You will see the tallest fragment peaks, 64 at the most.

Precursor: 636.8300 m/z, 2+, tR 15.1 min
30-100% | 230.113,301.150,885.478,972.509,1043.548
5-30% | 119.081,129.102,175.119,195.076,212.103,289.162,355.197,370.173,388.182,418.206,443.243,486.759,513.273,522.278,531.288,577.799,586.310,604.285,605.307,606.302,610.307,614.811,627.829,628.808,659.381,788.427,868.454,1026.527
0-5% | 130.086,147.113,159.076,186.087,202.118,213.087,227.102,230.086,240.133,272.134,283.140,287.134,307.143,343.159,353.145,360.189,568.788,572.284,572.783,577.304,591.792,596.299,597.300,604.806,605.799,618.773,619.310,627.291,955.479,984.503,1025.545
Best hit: TQASPEKLENR
Estimated confidence: 99%
Next best: none
Mods: none
Chemical formula: C52H89N17O20
Bond coverage: 10 of 10
Assigned peaks:
int AS	159.08
y1	175.12
a2	202.12
b2-H2O	212.10
b2-NH3	213.09
int PE	227.10
b2	230.11
y2-NH3	272.13
b3-H2O	283.14
int QAS	287.13
y2	289.16
b3	301.15
int PEK	355.20
a4	360.19
b4-H2O	370.17
b4	388.18
y3	418.21
y7²⁺	443.24
y8²⁺	486.76
y4-H2O	513.27
y9²⁺	522.28
y4	531.29
y10-H2O²⁺	577.30
y10-NH3²⁺	577.80
y10²⁺	586.31
prec-H2O²⁺	627.83
y5	659.38
y6	788.43
y7-NH3	868.45
y7	885.48
y8-NH3	955.48
y8	972.51
b9	984.50
y9-H2O	1025.55
y9-NH3	1026.53
y9	1043.55

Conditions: Conditions of this sample: run type: standard. Ion dissociation was performed by HCD. The sample consists of synthetic peptides.